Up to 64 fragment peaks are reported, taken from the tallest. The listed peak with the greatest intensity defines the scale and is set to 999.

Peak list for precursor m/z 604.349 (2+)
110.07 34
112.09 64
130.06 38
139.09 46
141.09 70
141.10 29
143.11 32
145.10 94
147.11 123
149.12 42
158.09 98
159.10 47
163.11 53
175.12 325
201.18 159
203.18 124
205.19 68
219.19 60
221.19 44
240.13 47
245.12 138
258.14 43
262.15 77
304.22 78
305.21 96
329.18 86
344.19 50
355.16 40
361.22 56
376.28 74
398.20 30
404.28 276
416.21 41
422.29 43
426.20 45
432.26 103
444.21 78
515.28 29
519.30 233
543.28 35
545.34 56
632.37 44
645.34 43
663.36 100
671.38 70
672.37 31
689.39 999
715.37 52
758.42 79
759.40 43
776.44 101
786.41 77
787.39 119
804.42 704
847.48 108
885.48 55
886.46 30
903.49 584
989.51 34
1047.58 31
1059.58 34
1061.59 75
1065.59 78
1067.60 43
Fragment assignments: y1 175.12; y2 262.15; y3 361.22; y4 432.26; y5 545.34; y6 632.37; y7 689.39; y8 804.42; b1 404.28; b2 519.30; b4 663.36; b5 776.44; b6 847.48; y1-NH3 158.09; y2-NH3 245.12; y3-NH3 344.19; y7-H2O 671.38; y7-NH3 672.37; y8-H2O 786.41; y8-NH3 787.39; b4-H2O 645.34; a1 376.28; internal GSL-H2O 240.13; internal GSL 258.14; internal GSLA 329.18; Imm-R-NH3 112.09
Suggested sequence: [iTRAQ8plex]-VN[Deamidated]GSLAVSR - very strong
Calculated monoisotopic mass: 1206.6875 Da
Bonds covered: 8 of 8
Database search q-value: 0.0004
Precursor neutral mass: 1206.683 Da
Stretches of unproven order: none

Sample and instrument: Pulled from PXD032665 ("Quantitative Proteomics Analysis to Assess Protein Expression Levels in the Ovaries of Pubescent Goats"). Sample source (organism): Capra hircus. Experimental condition: strain: Anhui white goat; material: ovary; itraq mix: prepubertal and pubertal ovaries. Proteolytic enzyme: trypsin. Acquisition instrument: Q Exactive HF.